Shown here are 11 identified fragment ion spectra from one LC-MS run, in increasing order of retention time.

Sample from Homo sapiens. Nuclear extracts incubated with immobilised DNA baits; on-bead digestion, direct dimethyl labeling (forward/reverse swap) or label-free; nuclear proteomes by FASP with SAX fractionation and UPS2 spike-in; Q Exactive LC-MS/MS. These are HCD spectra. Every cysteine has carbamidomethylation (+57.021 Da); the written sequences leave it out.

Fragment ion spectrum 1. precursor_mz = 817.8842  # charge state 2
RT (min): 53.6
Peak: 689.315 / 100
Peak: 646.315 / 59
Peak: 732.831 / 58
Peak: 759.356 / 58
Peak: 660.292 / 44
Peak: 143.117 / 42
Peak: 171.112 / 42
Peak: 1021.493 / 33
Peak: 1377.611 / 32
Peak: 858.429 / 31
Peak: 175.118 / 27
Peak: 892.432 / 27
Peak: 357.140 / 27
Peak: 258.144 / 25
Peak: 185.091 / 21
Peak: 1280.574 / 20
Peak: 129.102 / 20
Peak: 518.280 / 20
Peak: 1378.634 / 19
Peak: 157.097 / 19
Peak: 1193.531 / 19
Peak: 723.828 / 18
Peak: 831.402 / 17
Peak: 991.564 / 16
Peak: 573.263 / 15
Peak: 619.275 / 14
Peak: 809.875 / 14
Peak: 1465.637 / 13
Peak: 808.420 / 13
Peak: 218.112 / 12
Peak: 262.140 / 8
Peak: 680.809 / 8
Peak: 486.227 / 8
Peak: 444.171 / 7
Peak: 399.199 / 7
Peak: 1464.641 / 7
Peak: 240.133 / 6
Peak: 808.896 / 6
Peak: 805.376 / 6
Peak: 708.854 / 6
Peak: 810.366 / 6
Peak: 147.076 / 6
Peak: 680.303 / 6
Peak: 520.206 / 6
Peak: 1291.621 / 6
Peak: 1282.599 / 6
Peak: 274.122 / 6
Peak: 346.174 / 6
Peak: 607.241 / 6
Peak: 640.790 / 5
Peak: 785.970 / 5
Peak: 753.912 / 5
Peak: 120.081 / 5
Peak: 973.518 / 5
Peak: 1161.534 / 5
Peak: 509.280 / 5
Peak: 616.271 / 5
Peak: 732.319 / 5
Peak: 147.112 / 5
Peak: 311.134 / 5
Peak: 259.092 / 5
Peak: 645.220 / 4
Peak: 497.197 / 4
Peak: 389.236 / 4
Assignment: AVSPSGDYVVSSSHDK
Match probability: 0.99
Cleavages seen: 13 of 15
Peaks accounted for: y1 +K (147.11) | y2 +D (262.14) | y3 +H (399.20) | y4 +S (486.23) | y5 +S (573.26) | y6 +S (660.29) | y7 +V (759.36) | y8 +V (858.43) | y9 +Y (1021.49) | y11 +GD (1193.53) | y12 +S (1280.57) | y12(2+) (640.79) | y13 +P (1377.61) | y13(2+) (689.32) | y14 +S (1464.64) | y14(2+) (732.83) | b2 +AV (171.11) | b3 +S (258.14) | y1-H2O (129.10) | y13-H2O(2+) (680.30) | y13-NH3(2+) (680.81) | y14-H2O(2+) (723.83) | b3-H2O (240.13) | a2 (143.12) | int(SP-CO) (157.10) | int(SP) (185.09) | int(PSGD) (357.14) | int(PSGDY) (520.21)

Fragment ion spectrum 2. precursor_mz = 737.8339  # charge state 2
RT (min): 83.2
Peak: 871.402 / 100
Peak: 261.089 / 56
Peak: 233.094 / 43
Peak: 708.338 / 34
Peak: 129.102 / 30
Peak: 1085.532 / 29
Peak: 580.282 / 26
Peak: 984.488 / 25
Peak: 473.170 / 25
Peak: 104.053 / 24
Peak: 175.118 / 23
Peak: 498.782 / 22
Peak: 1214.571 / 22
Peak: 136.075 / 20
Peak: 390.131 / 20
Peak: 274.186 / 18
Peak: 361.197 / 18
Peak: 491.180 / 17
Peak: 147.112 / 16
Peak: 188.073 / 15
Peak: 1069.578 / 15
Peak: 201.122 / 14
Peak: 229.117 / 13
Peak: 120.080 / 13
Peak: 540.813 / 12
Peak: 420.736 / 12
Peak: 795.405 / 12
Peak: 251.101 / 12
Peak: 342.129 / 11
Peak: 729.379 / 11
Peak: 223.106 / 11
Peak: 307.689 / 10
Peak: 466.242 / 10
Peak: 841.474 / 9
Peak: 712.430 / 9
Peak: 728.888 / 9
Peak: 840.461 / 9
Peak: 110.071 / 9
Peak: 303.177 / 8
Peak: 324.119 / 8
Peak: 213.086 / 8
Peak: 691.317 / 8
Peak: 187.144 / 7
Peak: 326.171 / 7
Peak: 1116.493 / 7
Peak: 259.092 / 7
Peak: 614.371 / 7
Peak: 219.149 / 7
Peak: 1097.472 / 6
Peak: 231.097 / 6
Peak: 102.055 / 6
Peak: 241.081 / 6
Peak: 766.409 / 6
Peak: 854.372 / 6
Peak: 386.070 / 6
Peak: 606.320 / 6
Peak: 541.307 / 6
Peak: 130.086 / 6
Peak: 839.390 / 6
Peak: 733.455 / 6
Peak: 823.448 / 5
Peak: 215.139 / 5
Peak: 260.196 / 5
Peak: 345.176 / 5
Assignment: MEETIYQNYQR
Match probability: 0.99
Cleavages seen: 9 of 10
Peaks accounted for: y1 +R (175.12) | y2 +Q (303.18) | y3 +Y (466.24) | y4 +N (580.28) | y5 +Q (708.34) | y6 +Y (871.40) | y7 +I (984.49) | y8 +T (1085.53) | y9 +E (1214.57) | b2 +ME (261.09) | b3 +E (390.13) | b4 +T (491.18) | y5-NH3 (691.32) | y6-NH3 (854.37) | b4-H2O (473.17) | a2 (233.09) | int(TI-CO) (187.14) | int(ET-H2O) (213.09) | int(TI) (215.14) | int(ET) (231.10) | int(EE-H2O) (241.08) | int(EE) (259.09) | immonium E (102.06) | immonium M (104.05) | immonium Y (136.08)

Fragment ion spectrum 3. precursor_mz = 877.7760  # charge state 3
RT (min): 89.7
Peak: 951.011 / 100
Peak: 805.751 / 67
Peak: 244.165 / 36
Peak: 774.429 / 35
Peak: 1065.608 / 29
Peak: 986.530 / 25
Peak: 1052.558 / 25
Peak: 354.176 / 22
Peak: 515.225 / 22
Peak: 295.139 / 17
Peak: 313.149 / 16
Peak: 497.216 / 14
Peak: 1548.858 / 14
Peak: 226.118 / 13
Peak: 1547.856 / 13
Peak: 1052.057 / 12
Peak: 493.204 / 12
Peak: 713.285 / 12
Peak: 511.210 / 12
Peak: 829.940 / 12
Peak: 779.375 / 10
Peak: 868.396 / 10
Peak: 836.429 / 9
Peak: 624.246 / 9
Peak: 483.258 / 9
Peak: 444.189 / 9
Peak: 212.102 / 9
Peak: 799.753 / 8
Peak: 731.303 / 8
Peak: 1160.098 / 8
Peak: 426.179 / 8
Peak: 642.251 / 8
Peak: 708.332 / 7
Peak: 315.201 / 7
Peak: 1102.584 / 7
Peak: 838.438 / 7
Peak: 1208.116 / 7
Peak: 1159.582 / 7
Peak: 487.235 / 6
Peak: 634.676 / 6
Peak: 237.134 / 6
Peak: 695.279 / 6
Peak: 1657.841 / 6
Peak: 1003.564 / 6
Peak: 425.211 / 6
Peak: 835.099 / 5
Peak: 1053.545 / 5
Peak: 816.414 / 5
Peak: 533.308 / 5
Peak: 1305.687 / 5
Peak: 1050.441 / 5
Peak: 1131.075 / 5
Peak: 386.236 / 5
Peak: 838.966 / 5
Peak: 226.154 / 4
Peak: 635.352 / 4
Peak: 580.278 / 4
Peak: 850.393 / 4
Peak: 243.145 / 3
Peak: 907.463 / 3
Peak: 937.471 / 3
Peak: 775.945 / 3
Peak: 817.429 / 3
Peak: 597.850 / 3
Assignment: ESPGGTMAPQQPEGAKPQAQAALAAPK
Match probability: 0.90
Cleavages seen: 12 of 26
Peaks accounted for: y2 +PK (244.17) | y3 +A (315.20) | y4 +A (386.24) | y11 (1065.61) | y11(2+) (533.31) | y16 (1547.86) | y16(2+) (774.43) | y19(2+) +PQQ (951.01) | y20(2+) +A (986.53) | y21(2+) +M (1052.06) | y22(2+) +T (1102.58) | y23(2+) +G (1131.08) | y24(2+) +G (1159.58) | y25(2+) +P (1208.12) | y25(3+) (805.75) | b8 (731.30) | y2-H2O (226.15) | y17-NH3(2+) (829.94) | b6-H2O (511.21) | b7-H2O (642.25) | b8-H2O (713.29) | int(PGG) (212.10) | int(PQ) (226.12) | int(PGGT) (313.15) | int(PQQ) (354.18) | int(APQQ) (425.21) | int(PGGTM) (444.19) | int(PEGAK) (483.26) | int(PGGTMA) (515.23) | y21(2+) iso1 (1052.56) | y16 iso1 (1548.86)

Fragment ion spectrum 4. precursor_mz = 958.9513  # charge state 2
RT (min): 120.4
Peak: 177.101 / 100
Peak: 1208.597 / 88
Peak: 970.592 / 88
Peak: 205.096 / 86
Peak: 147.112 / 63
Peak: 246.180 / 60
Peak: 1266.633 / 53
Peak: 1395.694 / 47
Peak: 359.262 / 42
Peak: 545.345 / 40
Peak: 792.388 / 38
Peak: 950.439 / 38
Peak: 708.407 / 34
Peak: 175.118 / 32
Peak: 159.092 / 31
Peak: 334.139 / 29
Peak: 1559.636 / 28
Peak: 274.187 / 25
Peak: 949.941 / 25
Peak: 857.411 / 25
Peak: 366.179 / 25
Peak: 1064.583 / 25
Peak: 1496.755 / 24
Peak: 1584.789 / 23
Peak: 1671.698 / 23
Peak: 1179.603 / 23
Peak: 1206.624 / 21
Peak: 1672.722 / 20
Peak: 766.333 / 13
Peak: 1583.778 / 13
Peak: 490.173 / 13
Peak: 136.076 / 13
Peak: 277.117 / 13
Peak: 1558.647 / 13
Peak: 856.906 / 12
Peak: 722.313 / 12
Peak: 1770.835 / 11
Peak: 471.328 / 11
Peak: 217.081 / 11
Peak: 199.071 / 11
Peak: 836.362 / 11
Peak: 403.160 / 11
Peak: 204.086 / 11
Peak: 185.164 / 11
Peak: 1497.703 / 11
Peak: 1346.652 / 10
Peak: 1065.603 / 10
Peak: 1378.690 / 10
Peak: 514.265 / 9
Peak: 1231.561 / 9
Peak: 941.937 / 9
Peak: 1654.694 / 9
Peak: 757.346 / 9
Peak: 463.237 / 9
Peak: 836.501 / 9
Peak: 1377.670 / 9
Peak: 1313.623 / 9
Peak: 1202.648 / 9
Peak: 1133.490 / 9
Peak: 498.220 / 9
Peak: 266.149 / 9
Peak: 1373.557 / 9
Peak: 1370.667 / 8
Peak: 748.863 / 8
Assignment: GFESTESDNNKYWLVK
Match probability: 0.99
Cleavages seen: 13 of 15
Peaks accounted for: y1 +K (147.11) | y2 +V (246.18) | y3 +L (359.26) | y4 +W (545.35) | y5 +Y (708.41) | y6 +K (836.50) | y8 +NN (1064.58) | y9 +D (1179.60) | y10 +S (1266.63) | y11 +E (1395.69) | y12 +T (1496.76) | y12(2+) (748.86) | y13 +S (1583.78) | y13(2+) (792.39) | y14(2+) +E (856.91) | b2 +GF (205.10) | b3 +E (334.14) | b13 (1558.65) | b14 +L (1671.70) | b14(2+) (836.36) | y11-H2O (1377.67) | y11-NH3 (1378.69) | b4-H2O (403.16) | b14-NH3 (1654.69) | a2 (177.10) | prec-H2O(2+) (949.94) | prec-NH3(2+) (950.44) | int(ES-H2O) (199.07) | int(ES) (217.08) | int(FE) (277.12) | immonium Y (136.08) | immonium W (159.09) | y14(2+) iso1 (857.41) | y13 iso1 (1584.79)

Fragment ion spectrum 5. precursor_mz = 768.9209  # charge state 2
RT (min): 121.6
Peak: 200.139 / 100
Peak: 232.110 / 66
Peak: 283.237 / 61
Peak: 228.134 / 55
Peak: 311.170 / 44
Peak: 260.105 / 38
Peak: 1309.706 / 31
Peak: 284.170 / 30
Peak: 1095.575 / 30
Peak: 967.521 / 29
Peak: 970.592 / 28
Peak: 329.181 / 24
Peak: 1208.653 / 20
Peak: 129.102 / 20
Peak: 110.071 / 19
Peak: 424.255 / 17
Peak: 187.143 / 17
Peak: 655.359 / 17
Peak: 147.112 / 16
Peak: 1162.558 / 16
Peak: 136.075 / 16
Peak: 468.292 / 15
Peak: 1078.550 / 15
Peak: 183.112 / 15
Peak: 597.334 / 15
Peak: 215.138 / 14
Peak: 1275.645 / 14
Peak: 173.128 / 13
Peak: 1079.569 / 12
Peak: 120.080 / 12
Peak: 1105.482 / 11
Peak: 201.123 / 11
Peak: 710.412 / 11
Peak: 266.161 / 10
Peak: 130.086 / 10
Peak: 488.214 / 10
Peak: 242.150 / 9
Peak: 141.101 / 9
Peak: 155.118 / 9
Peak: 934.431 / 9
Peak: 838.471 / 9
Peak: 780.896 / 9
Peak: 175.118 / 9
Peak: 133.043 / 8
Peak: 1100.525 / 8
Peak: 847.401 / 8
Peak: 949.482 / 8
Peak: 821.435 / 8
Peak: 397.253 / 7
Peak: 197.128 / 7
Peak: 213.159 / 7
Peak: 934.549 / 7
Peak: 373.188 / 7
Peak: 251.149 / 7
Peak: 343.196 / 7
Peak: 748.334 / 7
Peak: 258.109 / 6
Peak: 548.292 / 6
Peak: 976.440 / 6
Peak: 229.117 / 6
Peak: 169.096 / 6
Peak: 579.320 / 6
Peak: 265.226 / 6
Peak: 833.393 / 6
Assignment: NITLQEQIEAIHK
Match probability: 0.99
Cleavages seen: 11 of 12
Peaks accounted for: y1 +K (147.11) | y2 +H (284.17) | y3 +I (397.25) | y4 +A (468.29) | y5 +E (597.33) | y6 +I (710.41) | y7 +Q (838.47) | y8 +E (967.52) | y9 +Q (1095.58) | y9(2+) (548.29) | y10 +L (1208.65) | y11 +T (1309.71) | y11(2+) (655.36) | b2 +NI (228.13) | b3 +T (329.18) | y1-H2O (129.10) | y1-NH3 (130.09) | y2-H2O (266.16) | y5-H2O (579.32) | y9-NH3 (1078.55) | b3-H2O (311.17) | b4-H2O (424.26) | a2 (200.14) | int(IT-CO) (187.14) | int(IT-H2O) (197.13) | int(IT) (215.14) | int(LQ) (242.15) | int(IH) (251.15) | int(QE) (258.11) | int(TLQ) (343.20) | immonium H (110.07)
Probable second peptide in the scan: CVIDITNDTNLEK, charge 2, m/z 767.87; its peaks: b2 (260.11) | b3 (373.19) | b4 (488.21) | y7 (833.39) | y10 (1162.56) | y11 (1275.65)

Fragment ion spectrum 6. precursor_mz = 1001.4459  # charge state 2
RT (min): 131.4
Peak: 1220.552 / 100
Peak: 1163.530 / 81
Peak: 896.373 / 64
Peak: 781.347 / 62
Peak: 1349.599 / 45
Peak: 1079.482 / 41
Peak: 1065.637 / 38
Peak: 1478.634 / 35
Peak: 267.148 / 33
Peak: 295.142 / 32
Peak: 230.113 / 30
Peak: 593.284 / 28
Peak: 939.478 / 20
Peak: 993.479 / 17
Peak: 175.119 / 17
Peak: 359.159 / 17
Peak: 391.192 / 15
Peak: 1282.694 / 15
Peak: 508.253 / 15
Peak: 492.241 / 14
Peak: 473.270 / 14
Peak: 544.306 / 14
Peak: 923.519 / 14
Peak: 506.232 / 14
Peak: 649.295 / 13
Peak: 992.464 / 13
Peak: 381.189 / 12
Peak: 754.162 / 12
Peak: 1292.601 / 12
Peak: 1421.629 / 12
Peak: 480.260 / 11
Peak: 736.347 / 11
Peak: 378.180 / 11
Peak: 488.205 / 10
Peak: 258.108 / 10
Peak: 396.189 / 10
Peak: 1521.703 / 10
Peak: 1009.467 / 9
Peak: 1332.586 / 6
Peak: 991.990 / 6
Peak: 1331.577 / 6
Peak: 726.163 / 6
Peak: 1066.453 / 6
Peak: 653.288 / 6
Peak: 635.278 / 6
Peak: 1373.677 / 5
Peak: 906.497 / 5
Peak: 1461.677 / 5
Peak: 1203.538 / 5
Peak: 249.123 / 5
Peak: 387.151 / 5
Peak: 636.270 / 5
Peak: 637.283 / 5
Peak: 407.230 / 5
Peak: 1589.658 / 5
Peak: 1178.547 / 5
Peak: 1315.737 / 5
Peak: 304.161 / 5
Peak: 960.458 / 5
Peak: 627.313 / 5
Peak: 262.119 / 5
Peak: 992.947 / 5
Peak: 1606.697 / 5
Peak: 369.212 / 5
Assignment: FFTQEEGPGIDGMTTSER
Match probability: 0.99
Cleavages seen: 14 of 17
Peaks accounted for: y1 +R (175.12) | y2 +E (304.16) | y3 +S (391.19) | y4 +T (492.24) | y5 +T (593.28) | y7 +GM (781.35) | y8 +D (896.37) | y9 +I (1009.47) | y11 +PG (1163.53) | y12 +G (1220.55) | y13 +E (1349.60) | y14 +E (1478.63) | y15 +Q (1606.70) | b2 +FF (295.14) | b3 +T (396.19) | b5 +QE (653.29) | y13-H2O (1331.58) | y15-NH3 (1589.66) | b3-H2O (378.18) | b4-H2O (506.23) | b5-H2O (635.28) | b5-NH3 (636.27) | b11-H2O (1203.54) | a2 (267.15) | int(TQ) (230.11) | int(FT) (249.12) | int(QE) (258.11) | int(QEE) (387.15) | y13-H2O iso1 (1332.59)

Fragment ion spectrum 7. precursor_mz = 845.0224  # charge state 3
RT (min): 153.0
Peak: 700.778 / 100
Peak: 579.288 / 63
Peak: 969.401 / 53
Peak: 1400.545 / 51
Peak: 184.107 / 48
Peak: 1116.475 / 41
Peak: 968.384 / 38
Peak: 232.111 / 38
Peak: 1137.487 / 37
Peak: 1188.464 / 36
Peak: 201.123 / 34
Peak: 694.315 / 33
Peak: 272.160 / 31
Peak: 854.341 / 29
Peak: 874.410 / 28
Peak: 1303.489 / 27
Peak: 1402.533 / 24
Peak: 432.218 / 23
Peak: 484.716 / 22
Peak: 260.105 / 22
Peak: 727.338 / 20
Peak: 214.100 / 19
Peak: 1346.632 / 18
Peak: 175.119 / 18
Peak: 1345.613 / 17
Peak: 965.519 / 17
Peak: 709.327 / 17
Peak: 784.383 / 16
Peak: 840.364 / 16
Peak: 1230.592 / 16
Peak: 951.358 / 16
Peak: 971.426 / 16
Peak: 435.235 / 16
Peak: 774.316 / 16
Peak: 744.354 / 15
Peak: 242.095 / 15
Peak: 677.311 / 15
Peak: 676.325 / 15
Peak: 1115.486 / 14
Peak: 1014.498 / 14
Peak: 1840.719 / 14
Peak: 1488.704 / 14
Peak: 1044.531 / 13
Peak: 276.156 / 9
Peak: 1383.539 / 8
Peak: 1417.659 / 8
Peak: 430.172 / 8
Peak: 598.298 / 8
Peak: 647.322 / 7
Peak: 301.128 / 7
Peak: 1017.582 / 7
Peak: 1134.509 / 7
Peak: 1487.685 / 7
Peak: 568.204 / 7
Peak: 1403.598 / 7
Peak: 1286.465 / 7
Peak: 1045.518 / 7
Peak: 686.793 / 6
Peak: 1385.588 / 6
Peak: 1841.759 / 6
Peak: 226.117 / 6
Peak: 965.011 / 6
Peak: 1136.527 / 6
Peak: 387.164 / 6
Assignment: QMPTVHYEFPN(+0.98)GYNCDFGAER
Match probability: 0.99
Cleavages seen: 11 of 20
Peaks accounted for: y1 +R (175.12) | y4 +GAE (432.22) | y5 +F (579.29) | y6 +D (694.32) | y7 +C (854.34) | y8 +N (968.38) | y10 +GY (1188.46) | y11 +N(+0.98) (1303.49) | y12 +P (1400.55) | y12(2+) (700.78) | y13(2+) +F (774.32) | y19(2+) (1137.49) | b2 +QM (260.11) | b14(2+) (840.36) | y8-NH3 (951.36) | y11-NH3 (1286.47) | y12-NH3 (1383.54) | b2-H2O (242.10) | b6-H2O (676.33) | b6-NH3 (677.31) | b8-NH3 (969.40) | b8-H2O(2+) (484.72) | b9-H2O (1115.49) | b9-NH3 (1116.48) | b12-NH3 (1385.59) | a2 (232.11) | int(TV) (201.12) | int(HY) (301.13) | int(HYE) (430.17) | int(PTVH) (435.24) | int(PTVHY) (598.30) | int(PTVHYE) (727.34)

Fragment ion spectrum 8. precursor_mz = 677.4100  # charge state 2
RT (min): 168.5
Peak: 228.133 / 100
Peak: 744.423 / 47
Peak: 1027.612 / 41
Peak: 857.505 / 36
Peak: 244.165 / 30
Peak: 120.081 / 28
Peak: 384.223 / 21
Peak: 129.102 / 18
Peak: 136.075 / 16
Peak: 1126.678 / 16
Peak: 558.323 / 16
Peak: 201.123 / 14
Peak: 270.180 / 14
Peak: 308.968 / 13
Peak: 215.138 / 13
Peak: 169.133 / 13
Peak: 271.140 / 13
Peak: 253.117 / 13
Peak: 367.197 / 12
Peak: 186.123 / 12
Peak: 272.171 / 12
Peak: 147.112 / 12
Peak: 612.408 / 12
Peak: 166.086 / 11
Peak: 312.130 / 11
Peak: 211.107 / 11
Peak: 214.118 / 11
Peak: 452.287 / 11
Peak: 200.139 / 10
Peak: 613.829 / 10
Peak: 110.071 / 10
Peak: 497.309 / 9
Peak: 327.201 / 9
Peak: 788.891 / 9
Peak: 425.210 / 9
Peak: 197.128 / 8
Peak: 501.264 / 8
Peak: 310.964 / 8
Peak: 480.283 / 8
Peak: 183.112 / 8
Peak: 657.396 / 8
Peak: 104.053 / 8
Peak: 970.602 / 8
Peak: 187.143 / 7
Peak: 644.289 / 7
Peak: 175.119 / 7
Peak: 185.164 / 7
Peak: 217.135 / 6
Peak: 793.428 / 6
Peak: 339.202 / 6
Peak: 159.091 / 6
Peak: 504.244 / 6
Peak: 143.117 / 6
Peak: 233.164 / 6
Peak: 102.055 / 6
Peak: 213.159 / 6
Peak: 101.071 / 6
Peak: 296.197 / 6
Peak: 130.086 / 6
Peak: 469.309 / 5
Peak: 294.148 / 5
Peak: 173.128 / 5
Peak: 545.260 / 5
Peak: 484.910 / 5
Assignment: INVGLISVSNLPK
Match probability: 0.99
Cleavages seen: 9 of 12
Peaks accounted for: y1 +K (147.11) | y2 +P (244.17) | y5 +SNL (558.32) | y6 +V (657.40) | y7 +S (744.42) | y8 +I (857.51) | y10 +GL (1027.61) | y11 +V (1126.68) | b2 +IN (228.13) | b3 +V (327.20) | b4 +G (384.22) | b5 +L (497.31) | y1-H2O (129.10) | y1-NH3 (130.09) | b2-NH3 (211.11) | b4-NH3 (367.20) | b5-NH3 (480.28) | a2 (200.14) | a5 (469.31) | int(IS-CO) (173.13) | int(IS-H2O) (183.11) | int(NV-CO) (186.12) | int(IS) (201.12) | int(NV) (214.12) | int(VGL) (270.18) | int(NVG) (271.14)

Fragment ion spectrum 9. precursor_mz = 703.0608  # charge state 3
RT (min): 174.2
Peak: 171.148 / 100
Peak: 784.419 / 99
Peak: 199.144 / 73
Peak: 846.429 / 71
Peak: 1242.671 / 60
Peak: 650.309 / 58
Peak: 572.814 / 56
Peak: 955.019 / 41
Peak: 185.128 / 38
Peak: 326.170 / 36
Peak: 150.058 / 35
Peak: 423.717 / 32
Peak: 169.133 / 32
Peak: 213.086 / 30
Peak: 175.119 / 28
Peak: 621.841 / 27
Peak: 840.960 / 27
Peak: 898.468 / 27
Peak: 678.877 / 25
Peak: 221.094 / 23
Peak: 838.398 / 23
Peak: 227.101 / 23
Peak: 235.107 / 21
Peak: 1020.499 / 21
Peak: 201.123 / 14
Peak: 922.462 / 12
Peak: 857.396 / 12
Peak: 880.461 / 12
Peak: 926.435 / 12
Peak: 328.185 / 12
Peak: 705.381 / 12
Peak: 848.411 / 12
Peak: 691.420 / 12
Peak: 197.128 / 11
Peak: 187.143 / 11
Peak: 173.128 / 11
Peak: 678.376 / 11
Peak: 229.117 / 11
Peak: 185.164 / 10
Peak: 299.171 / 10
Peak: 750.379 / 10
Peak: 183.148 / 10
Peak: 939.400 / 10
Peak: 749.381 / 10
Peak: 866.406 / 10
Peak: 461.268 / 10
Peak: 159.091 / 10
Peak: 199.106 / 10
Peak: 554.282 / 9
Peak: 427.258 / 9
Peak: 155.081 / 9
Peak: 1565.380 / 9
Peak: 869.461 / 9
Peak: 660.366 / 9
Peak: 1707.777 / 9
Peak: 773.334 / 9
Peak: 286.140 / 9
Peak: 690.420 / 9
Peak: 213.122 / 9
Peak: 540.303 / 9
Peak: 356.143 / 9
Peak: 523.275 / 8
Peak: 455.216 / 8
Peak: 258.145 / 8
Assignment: VVLDLPDLPEDKLAQSVQK
Match probability: 0.90
Cleavages seen: 8 of 18
Peaks accounted for: y4 (461.27) | y6 +AQ (660.37) | y11 (1242.67) | y11(2+) (621.84) | y12(2+) +L (678.38) | y14(2+) +PD (784.42) | y15(2+) +L (840.96) | y16(2+) +D (898.47) | y17(2+) +L (955.02) | b2 +VV (199.14) | b4 +LD (427.26) | y2-NH3 (258.15) | a2 (171.15) | int(DLP) (326.17) | int(VLD) (328.19) | int(DLPE) (455.22)

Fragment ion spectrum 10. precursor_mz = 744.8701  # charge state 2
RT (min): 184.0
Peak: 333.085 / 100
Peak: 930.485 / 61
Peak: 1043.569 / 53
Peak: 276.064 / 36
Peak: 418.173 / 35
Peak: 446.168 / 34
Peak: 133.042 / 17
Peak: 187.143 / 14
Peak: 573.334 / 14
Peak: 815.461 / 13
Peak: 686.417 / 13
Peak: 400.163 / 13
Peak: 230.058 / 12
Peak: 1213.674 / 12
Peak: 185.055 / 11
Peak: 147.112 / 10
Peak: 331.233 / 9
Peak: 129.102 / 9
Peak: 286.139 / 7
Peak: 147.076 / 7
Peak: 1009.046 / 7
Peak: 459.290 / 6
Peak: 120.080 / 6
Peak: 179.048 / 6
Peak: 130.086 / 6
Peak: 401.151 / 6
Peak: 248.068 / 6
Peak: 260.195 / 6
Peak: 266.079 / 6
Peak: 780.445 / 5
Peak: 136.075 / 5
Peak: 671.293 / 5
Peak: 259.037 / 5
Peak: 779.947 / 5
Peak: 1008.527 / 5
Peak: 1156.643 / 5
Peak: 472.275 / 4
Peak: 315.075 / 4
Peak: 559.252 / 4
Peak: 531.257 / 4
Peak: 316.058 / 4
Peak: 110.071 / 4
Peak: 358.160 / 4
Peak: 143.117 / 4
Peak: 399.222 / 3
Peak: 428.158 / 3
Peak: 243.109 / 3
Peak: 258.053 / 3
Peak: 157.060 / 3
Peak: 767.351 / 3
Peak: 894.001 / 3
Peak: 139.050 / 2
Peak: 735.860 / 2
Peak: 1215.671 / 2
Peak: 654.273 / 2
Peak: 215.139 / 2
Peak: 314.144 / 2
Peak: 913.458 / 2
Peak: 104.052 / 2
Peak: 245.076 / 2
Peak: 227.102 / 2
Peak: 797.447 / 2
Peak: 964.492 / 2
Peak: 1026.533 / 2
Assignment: CDGLIDELNQALK
Match probability: 0.99
Cleavages seen: 11 of 12
Peaks accounted for: y1 +K (147.11) | y2 +L (260.20) | y3 +A (331.23) | y4 +Q (459.29) | y5 +N (573.33) | y6 +L (686.42) | y7 +E (815.46) | y8 +D (930.49) | y9 +I (1043.57) | y10 +L (1156.64) | y11 +G (1213.67) | b2 +CD (276.06) | b3 +G (333.09) | b4 +L (446.17) | b5 +I (559.25) | y1-H2O (129.10) | y1-NH3 (130.09) | y7-H2O (797.45) | y8-NH3 (913.46) | b2-H2O (258.05) | b3-H2O (315.08) | b4-H2O (428.16) | a1 (133.04) | a2 (248.07) | a4 (418.17) | a5 (531.26) | prec-H2O(2+) (735.86) | int(NQ) (243.11) | int(DE) (245.08) | int(DGL) (286.14) | int(NQA) (314.14) | int(IDE) (358.16) | int(DGLI) (399.22)

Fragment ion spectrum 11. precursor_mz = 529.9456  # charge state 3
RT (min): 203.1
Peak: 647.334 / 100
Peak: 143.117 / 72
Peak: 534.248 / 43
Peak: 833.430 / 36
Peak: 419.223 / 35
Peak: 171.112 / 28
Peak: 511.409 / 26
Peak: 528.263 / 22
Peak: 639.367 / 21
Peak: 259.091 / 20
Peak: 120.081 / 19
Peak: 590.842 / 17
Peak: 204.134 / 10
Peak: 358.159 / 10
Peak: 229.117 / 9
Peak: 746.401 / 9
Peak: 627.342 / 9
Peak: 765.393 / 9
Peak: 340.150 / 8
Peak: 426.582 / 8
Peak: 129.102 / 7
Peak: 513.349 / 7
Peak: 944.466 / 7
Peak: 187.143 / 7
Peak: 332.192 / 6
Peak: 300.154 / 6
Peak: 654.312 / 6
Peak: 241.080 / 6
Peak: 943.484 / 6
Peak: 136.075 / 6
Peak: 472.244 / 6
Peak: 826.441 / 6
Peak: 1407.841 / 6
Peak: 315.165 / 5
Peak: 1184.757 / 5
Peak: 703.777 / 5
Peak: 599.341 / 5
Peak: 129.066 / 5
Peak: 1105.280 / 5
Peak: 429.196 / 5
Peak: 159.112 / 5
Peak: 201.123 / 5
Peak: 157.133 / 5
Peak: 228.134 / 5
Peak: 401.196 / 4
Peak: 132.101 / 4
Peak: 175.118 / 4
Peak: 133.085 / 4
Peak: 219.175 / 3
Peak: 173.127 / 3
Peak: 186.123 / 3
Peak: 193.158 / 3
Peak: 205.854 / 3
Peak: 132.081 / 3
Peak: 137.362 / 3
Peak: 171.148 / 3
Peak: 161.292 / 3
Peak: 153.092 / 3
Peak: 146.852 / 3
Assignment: GLEEVVQSVIDSQGK
Match probability: 0.99
Cleavages seen: 11 of 14
Peaks accounted for: y2 +GK (204.13) | y3 +Q (332.19) | y4 +S (419.22) | y5 +D (534.25) | y6 +I (647.33) | y7 +V (746.40) | y8 +S (833.43) | b2 +GL (171.11) | b3 +E (300.15) | b4 +E (429.20) | b5 +V (528.26) | y1-H2O (129.10) | y2-H2O (186.12) | y3-NH3 (315.17) | y9-H2O (943.48) | y9-NH3 (944.47) | y9-H2O(2+) (472.24) | a2 (143.12) | int(EV-CO) (201.12) | int(VQ) (228.13) | int(EV) (229.12) | int(EE-H2O) (241.08) | int(EE) (259.09) | int(EEV-H2O) (340.15) | int(EEV) (358.16)